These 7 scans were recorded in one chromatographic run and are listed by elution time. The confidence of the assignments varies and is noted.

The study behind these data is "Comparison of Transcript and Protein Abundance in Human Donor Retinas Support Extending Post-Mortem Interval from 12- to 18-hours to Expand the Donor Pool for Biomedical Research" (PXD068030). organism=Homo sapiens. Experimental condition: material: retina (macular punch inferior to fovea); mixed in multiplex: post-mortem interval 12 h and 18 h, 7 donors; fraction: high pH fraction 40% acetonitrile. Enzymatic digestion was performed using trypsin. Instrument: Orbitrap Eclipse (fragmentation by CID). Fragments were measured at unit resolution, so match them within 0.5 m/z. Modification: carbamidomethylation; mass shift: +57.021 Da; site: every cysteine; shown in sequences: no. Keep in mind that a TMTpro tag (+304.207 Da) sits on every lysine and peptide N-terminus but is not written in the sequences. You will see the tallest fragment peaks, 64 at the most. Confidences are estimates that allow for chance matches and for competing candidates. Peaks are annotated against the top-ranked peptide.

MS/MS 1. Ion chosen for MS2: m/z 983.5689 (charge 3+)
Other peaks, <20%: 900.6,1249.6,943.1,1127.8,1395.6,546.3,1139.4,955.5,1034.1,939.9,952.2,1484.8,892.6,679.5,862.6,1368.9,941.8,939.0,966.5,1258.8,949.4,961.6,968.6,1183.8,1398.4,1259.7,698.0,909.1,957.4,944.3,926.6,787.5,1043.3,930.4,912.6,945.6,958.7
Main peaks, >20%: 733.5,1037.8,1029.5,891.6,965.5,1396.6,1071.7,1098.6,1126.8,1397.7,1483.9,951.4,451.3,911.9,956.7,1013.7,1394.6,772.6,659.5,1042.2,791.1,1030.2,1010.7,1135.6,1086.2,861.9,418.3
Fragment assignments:
  451.3 y(1)
  679.5 y(3)
  891.6 y(5)
  698.0 y(7)^2+
  791.1 y(9)^2+
  911.9 y(12)^2+
  968.6 y(13)^2+
  787.5 b(4)
  900.6 b(5)
  1013.7 b(6)
  1126.8 b(7)
  1368.9 b(10)
  1483.9 b(11)
  1029.5 b(14)^2+
  1135.6 b(16)^2+
  733.5 y(8)^2+ or b(11)-18^2+
  892.6 y(5) isotope
  1127.8 b(7) isotope
  1484.8 b(11) isotope
Call: ATFYLLIGNAN[Deamidated]AAKPDLDK (confidence 0.95)
Monoisotopic mass: 2947.6840 Da
Precursor error: +0.3 ppm

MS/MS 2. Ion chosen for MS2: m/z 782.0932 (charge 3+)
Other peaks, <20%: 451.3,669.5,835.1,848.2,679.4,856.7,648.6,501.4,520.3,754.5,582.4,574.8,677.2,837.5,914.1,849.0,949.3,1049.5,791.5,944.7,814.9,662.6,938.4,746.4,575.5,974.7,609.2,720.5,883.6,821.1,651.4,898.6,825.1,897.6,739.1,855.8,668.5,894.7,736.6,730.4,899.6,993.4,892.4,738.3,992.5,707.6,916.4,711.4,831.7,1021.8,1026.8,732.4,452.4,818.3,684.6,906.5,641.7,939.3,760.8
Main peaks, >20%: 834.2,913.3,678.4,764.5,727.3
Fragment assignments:
  678.4 y(5)
  791.5 y(6)
  992.5 y(8)
  1049.5 y(9)
  730.4 b(4)
  831.7 b(5)
  944.7 b(6)
  501.4 b(7)^2+
  648.6 b(9)^2+
  677.2 b(10)^2+
  834.2 b(13)^2+
  679.4 y(5) isotope
Call: AIIQTIGFFGSNLPDYQR (confidence 0.90)
Monoisotopic mass: 2343.2548 Da
Precursor error: +1.3 ppm

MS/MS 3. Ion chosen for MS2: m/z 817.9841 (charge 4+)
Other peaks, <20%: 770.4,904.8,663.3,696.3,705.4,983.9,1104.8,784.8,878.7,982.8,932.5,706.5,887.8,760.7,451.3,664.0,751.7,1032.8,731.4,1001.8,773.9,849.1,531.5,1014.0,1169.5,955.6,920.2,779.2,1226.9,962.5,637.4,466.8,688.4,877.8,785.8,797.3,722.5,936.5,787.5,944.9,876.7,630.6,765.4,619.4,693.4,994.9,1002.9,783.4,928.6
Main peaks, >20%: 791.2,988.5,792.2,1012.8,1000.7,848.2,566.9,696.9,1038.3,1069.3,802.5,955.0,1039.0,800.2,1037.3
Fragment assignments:
  848.2 y(12)^2+
  904.8 y(13)^2+
  955.0 y(14)^2+
  1012.8 y(15)^2+
  1069.3 y(16)^2+
  1104.8 y(17)^2+
  619.4 b(4)
  731.4 b(12)^2+
  1226.9 b(21)^2+
  688.4 b(5)-18
  932.5 y(5) or b(7)
  1169.5 y(18)^2+ or b(20)^2+
Call: ASGVSLLEALDTILPPTRPTDKPLR (confidence 0.99)
Monoisotopic mass: 3267.9052 Da
Precursor error: +0.7 ppm

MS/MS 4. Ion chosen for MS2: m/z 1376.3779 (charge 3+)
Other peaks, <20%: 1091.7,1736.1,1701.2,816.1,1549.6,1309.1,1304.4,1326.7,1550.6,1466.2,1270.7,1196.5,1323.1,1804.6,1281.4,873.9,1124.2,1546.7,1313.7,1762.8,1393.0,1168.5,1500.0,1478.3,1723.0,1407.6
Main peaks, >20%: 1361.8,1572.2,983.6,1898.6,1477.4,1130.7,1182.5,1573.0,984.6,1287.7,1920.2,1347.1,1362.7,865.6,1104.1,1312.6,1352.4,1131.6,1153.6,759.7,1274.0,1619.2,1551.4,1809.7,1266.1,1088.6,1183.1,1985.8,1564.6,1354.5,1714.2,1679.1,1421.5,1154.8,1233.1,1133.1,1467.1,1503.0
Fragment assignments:
  983.6 y(9)
  1130.7 y(10)
  1304.4 y(24)^2+
  1573.0 y(29)^2+
  1153.6 b(8)
  1133.1 b(19)^2+
  1182.5 b(20)^2+
  1233.1 b(21)^2+
  1572.2 b(26)^2+
  1421.5 y(26)-18^2+
  1124.2 b(19)-18^2+
  984.6 y(9) isotope
  1131.6 y(10) isotope
Call: LTTPTYGDLN[Deamidated]HLVSATMSGVTTCLRFPGQLNADLR at M+2 (confidence 0.45) / LTTPTYGDLNHLVSATMSGVTTCLRFPGQLN[Deamidated]ADLR at M+2 (confidence 0.25) / LTTPTYGDLNHLVSATMSGVTTCLRFPGQLNADLR at M+3 (confidence 0.10) / LTTPTYGDLNHLVSATMSGVTTCLRFPGQ[Deamidated]LNADLR at M+2 (confidence 0.10)
The extra dalton could be deamidation or an isotope peak.

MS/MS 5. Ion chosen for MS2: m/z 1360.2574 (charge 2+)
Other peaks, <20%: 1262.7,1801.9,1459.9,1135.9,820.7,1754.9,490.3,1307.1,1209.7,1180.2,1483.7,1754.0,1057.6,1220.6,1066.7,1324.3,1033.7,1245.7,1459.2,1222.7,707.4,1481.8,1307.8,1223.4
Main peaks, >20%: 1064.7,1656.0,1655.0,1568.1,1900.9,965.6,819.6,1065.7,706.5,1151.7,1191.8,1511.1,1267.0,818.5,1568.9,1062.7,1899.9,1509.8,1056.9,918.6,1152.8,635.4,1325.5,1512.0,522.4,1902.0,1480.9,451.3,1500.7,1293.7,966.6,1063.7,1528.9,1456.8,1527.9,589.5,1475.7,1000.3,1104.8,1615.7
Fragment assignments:
  451.3 y(1)
  522.4 y(2)
  635.4 y(3)
  706.5 y(4)
  819.6 y(5)
  918.6 y(6)
  1033.7 y(7)
  1104.8 y(8)
  1191.8 y(9)
  1262.7 y(10)
  1480.9 y(12)
  1568.1 y(13)
  1655.0 y(14)
  1754.0 y(15)
  1900.9 y(16)
  490.3 b(2)
  589.5 b(3)
  818.5 b(5)
  965.6 b(6)
  1064.7 b(7)
  1151.7 b(8)
  1456.8 b(11)
  1527.9 b(12)
  1899.9 b(16)
  1245.7 y(10)-17
  1220.6 b(9)-18
  1509.8 b(12)-18
  707.4 y(4) isotope
  820.7 y(5) isotope
  966.6 b(6) isotope
  1065.7 b(7) isotope
  1152.8 b(8) isotope
  1481.8 y(12) isotope
  1528.9 b(12) isotope
  1568.9 y(13) isotope
  1656.0 y(14) isotope
  1754.9 y(15) isotope
  1902.0 y(16) isotope
Call: NAVTQFVSSMSASADVLALAK at M+1 (confidence 0.99)
Monoisotopic mass: 2717.4919 Da

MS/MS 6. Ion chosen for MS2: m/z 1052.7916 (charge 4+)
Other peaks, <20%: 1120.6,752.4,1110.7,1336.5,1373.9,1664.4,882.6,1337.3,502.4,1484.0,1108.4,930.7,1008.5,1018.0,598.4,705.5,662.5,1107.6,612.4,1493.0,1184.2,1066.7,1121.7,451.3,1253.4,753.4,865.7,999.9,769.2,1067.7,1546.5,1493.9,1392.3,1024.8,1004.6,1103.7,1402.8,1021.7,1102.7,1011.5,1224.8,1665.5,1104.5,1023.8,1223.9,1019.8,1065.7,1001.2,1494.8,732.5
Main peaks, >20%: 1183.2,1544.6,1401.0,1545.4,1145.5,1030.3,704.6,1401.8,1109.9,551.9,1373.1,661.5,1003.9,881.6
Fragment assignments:
  451.3 y(1)
  598.4 y(2)
  881.6 y(4)
  612.4 y(7)^2+
  704.6 y(9)^2+
  769.2 y(10)^2+
  1224.8 y(18)^2+
  1373.1 y(21)^2+
  1544.6 y(24)^2+
  1030.3 y(24)^3+
  752.4 b(4)
  1021.7 b(7)
  1120.6 b(8)
  1336.5 b(22)^2+
  1401.0 b(23)^2+
  1493.0 b(25)^2+
  1664.4 b(28)^2+
  1004.6 b(7)-17
  1102.7 b(8)-18
  1392.3 b(23)-18^2+
  753.4 b(4) isotope
  882.6 y(4) isotope
  1121.7 b(8) isotope
Call: IGYNPATVPFVPISGWHGDN[Deamidated]MLEPSPNMPWFK (confidence 0.35) / IGYNPATVPFVPISGWHGDNMLEPSPNMPWFK at M+1 (confidence 0.30) / IGYNPATVPFVPISGWHGDNMLEPSPN[Deamidated]MPWFK (confidence 0.10)

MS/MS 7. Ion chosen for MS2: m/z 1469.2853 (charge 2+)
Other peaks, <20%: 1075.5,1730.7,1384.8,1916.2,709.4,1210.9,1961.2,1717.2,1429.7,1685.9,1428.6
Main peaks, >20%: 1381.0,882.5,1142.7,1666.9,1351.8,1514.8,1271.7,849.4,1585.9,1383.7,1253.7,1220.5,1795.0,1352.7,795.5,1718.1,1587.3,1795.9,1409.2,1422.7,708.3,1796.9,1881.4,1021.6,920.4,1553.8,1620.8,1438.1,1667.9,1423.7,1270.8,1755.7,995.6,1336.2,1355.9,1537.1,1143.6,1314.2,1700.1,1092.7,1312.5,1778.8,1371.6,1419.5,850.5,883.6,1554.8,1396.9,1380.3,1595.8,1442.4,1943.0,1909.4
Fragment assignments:
  708.3 y(4)
  795.5 y(5)
  882.5 y(6)
  995.6 y(7)
  1142.7 y(8)
  1270.8 y(9)
  1383.7 y(10)
  1514.8 y(11)
  1585.9 y(12)
  1916.2 y(15)
  849.4 b(5)
  920.4 b(6)
  1021.6 b(7)
  1092.7 b(8)
  1220.5 b(9)
  1351.8 b(10)
  1422.7 b(11)
  1553.8 b(12)
  1666.9 b(13)
  1795.0 b(14)
  1075.5 b(8)-17
  709.4 y(4) isotope
  850.5 b(5) isotope
  883.6 y(6) isotope
  1143.6 y(8) isotope
  1352.7 b(10) isotope
  1384.8 y(10) isotope
  1423.7 b(11) isotope
  1554.8 b(12) isotope
  1667.9 b(13) isotope
  1795.9 b(14) isotope
Call: VAMQDATAQMAMLQFISSGLSK at M+1 (confidence 0.99)
Monoisotopic mass: 2935.5467 Da